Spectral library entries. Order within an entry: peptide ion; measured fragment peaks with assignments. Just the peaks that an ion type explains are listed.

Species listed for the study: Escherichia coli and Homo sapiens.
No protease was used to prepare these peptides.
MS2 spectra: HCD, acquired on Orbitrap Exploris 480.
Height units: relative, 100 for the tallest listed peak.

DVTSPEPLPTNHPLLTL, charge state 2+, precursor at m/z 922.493
mz[110.072]=68 imm(H)
mz[157.097]=11 int SP-CO
mz[173.129]=16 int VT-CO
mz[183.150]=41 int PL-CO
mz[185.093]=17 int SP
mz[187.108]=82 a2+
mz[199.108]=35 int PT
mz[201.124]=15 int VT
mz[211.145]=28 int PL
mz[215.104]=60 b2+
mz[215.140]=17 y2-H2O+
mz[216.100]=16 int TN
mz[227.103]=77 int PE
mz[233.150]=14 y2+
mz[298.140]=68 b3-H2O+
mz[314.135]=21 int SPE
mz[316.151]=30 b3+
mz[324.156]=12 int PEP
mz[385.172]=55 b4-H2O+
mz[403.182]=10 b4+
mz[415.181]=11 int TSPE
mz[437.241]=17 int PEPL
mz[450.209]=12 int PTNH
mz[556.374]=18 y5+
mz[608.364]=21 y11++
mz[660.348]=31 int PLPTNH
mz[721.410]=27 y13++
mz[987.559]=10 y9-H2O+
mz[988.538]=9 y9-NH3+
mz[1005.575]=100 y9+
mz[1215.712]=88 y11+
mz[1441.809]=56 y13+
Probability correct: 0.99

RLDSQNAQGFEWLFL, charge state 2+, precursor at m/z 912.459
mz[120.081]=77 imm(F)
mz[159.092]=100 imm(W)
mz[177.103]=8 int GF-CO
mz[205.097]=8 int GF
mz[261.161]=10 y2-H2O+
mz[272.177]=7 int WL-CO
mz[277.118]=4 int FE
mz[279.171]=31 y2+
mz[300.171]=7 int WL
mz[316.129]=7 int EW
mz[334.140]=7 int GFE
mz[385.224]=6 b3+
mz[457.226]=4 b8++
mz[485.738]=11 b9++
mz[559.274]=6 b10++
mz[600.310]=6 b5+
mz[615.282]=6 b11-NH3++
mz[623.796]=9 b11++
mz[708.328]=5 b12-NH3++
mz[714.357]=9 b6+
mz[716.834]=15 b12++
mz[757.400]=6 a7+
mz[773.379]=7 b13++
mz[785.392]=16 b7+
mz[970.476]=17 b9+
mz[1089.552]=7 a10+
mz[1117.542]=19 b10+
mz[1218.597]=9 a11+
mz[1246.584]=93 b11+
mz[1432.667]=28 b12+
mz[1517.752]=13 a13+
mz[1545.750]=17 b13+
Probability correct: 0.99

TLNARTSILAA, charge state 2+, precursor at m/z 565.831
mz[157.134]=7 int LA-CO
mz[161.092]=43 y2+
mz[173.128]=12 int SI-CO
mz[185.129]=12 int LA
mz[187.144]=46 a2+
mz[201.123]=5 int SI
mz[215.139]=14 b2+
mz[274.177]=4 y3+
mz[363.696]=4 b7-H2O++
mz[372.703]=4 b7++
mz[420.242]=4 b8-H2O++
mz[429.246]=4 b8++
mz[556.325]=4 b5+
mz[713.435]=3 y7-H2O+
mz[726.391]=7 b7-H2O+
mz[744.401]=25 b7+
mz[785.447]=3 y8-NH3+
mz[802.481]=5 y8+
mz[829.490]=25 a8+
mz[839.477]=6 b8-H2O+
mz[857.484]=100 b8+
mz[916.520]=36 y9+
mz[942.575]=22 a9+
mz[970.569]=65 b9+
mz[1041.608]=5 b10+
Probability correct: 0.99

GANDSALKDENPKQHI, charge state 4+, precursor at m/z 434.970
mz[110.071]=100 imm(H)
mz[129.066]=88 b2+
mz[132.102]=38 y1+
mz[269.161]=47 y2+
mz[311.688]=30 y5++
mz[433.232]=27 y7++
mz[460.582]=29 y12+++
mz[490.745]=34 y8++
mz[498.922]=28 y13+++
mz[499.258]=31 y13+++ M+1
mz[536.938]=38 y14+++
mz[537.272]=52 y14+++ M+1
mz[554.792]=59 y9++
mz[611.333]=61 y10++
mz[622.368]=64 y5+
mz[646.851]=35 y11++
mz[690.369]=69 y12++
mz[980.477]=25 y8+
mz[981.480]=27 y8+ M+1
Probability correct: 0.99

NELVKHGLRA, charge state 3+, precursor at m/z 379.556
mz[110.071]=27 imm(H)
mz[185.165]=15 int LV-CO
mz[213.160]=6 int LV
mz[215.139]=7 int EL-CO
mz[216.098]=30 a2+
mz[225.124]=5 int EL-H2O
mz[226.084]=7 b2-H2O+
mz[228.170]=7 int VK
mz[243.135]=7 int EL
mz[244.093]=15 b2+
mz[277.164]=48 y5++
mz[341.211]=27 y6++
mz[357.180]=6 b3+
mz[359.239]=4 y3+
mz[373.882]=5 precursor-NH3+++
mz[390.745]=23 y7++
mz[416.262]=72 y4+
mz[447.288]=57 y8++
mz[502.805]=19 y9-H2O++
mz[511.809]=24 y9++
mz[536.296]=5 y5-NH3+
mz[553.320]=100 y5+
mz[681.416]=33 y6+
mz[780.481]=9 y7+
Probability correct: 0.99